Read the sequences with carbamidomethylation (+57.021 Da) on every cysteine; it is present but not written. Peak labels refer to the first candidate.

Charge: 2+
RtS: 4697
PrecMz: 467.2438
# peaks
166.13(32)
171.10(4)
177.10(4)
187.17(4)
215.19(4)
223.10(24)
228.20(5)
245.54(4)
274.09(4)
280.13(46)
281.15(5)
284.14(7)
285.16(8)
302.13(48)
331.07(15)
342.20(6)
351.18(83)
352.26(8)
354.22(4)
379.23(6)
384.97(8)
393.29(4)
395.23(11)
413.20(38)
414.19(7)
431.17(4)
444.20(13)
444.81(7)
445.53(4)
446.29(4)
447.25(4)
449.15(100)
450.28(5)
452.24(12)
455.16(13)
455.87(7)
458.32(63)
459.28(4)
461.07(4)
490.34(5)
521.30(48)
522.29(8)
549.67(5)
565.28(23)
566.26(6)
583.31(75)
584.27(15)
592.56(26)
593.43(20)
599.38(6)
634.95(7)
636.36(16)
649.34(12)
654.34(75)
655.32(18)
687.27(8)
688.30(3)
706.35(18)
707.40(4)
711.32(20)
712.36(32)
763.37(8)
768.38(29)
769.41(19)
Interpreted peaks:
166.13,y1 +F
223.10,y2 +G
280.13,y3 +G
351.18,y4 +A
521.30,y6 +GL
649.34,y8 +GA
706.35,y9 +G
763.37,y10 +G
171.10,b2 +GL
228.20,b3 +G
285.16,b4 +G
342.20,b5 +G
413.20,b6 +A
583.31,b8 +GL
654.34,b9 +A
711.32,b10 +G
768.38,b11 +G
446.29,y5-H2O
395.23,b6-H2O
452.24,b7-H2O
565.28,b8-H2O
636.36,b9-H2O
458.32,prec-H2O++
352.26,y4 iso1
414.19,b6 iso1
522.29,y6 iso1
566.26,b8-H2O iso1
584.27,b8 iso1
655.32,b9 iso1
707.40,y9 iso1
What it could be:
* GLGGGAGLAGGF	almost certain, 99%
Modified residues: none; Mass error: +1.6 ppm; Share of listed intensity explained: 64%; Bonds covered: 9 of 11; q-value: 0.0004; Observed mass: 932.473 Da; Order taken from the database: G1-L2, G7-L8

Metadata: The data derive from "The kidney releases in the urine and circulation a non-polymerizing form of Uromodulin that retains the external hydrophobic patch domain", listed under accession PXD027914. The sample material stems from Homo sapiens. Conditions of this sample: method: Orbitrap Fusion Lumos, chymotrypsin digest, CID. Protein digestion was performed with chymotrypsin. Fragmentation = CID. Low-resolution MS/MS; allow 0.5 m/z on fragment masses.